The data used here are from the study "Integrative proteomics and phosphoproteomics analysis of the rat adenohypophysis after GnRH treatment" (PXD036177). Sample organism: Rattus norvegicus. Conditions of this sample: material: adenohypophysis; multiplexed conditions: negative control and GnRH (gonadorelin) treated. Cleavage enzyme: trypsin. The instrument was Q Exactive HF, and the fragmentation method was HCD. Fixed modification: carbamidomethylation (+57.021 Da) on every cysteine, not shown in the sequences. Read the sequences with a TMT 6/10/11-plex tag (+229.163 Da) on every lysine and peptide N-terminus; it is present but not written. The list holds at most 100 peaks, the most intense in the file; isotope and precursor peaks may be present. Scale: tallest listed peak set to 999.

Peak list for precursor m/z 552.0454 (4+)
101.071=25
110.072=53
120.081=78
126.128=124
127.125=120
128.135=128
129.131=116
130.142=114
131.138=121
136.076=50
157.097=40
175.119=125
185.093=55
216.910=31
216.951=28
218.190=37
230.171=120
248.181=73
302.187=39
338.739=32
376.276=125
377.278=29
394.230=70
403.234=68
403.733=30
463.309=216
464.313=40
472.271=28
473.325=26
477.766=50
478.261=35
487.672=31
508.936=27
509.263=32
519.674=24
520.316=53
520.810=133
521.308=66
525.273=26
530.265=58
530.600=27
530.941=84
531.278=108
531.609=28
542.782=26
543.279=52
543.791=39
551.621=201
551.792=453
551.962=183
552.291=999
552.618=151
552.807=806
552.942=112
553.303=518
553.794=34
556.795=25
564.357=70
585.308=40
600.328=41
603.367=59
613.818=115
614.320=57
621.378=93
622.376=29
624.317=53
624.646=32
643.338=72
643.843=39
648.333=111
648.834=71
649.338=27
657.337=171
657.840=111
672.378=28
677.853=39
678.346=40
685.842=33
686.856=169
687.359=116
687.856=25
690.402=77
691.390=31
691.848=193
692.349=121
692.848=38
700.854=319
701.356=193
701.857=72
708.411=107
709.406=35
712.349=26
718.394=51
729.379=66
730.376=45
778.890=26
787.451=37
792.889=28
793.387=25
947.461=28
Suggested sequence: VQRPEDASGGSSPSGTSK
Match confidence: 0.99
PTMs: only the fixed ones
Molecular formula: C85[13C]8H155N25[15N]2O34
Intensity explained: 40%
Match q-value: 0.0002
Identified fragments:
Imm-Q: 101.071
reporter ion: 126.128
reporter ion: 127.125
reporter ion: 128.135
reporter ion: 129.131
reporter ion: 130.142
reporter ion: 131.138
int SP-CO: 157.097
int SP: 185.093
cleaved tag: 230.171
y4-H2O^2+: 302.187
y1: 376.276
y1 iso1: 377.278
y6-H2O^2+: 394.230
y6^2+: 403.234
y6^2+ iso1: 403.733
y2: 463.309
y2 iso1: 464.313
b6^2+: 477.766
b8^2+: 556.795
y3: 564.357
b9^2+: 585.308
y4-H2O: 603.367
b10^2+: 613.818
b10^2+ iso1: 614.320
y4: 621.378
y4 iso1: 622.376
b11-H2O^2+: 648.333
b11-H2O^2+ iso1: 648.834
b11-H2O^2+ iso2: 649.338
b11^2+: 657.337
b11^2+ iso1: 657.840
y5-H2O: 690.402
y5-NH3: 691.390
b12-H2O^2+: 691.848
b12-H2O^2+ iso1: 692.349
b12-H2O^2+ iso2: 692.848
b12^2+: 700.854
b12^2+ iso1: 701.356
b12^2+ iso2: 701.857
y5: 708.411
y6-H2O: 787.451
b14^2+: 792.889
b14^2+ iso1: 793.387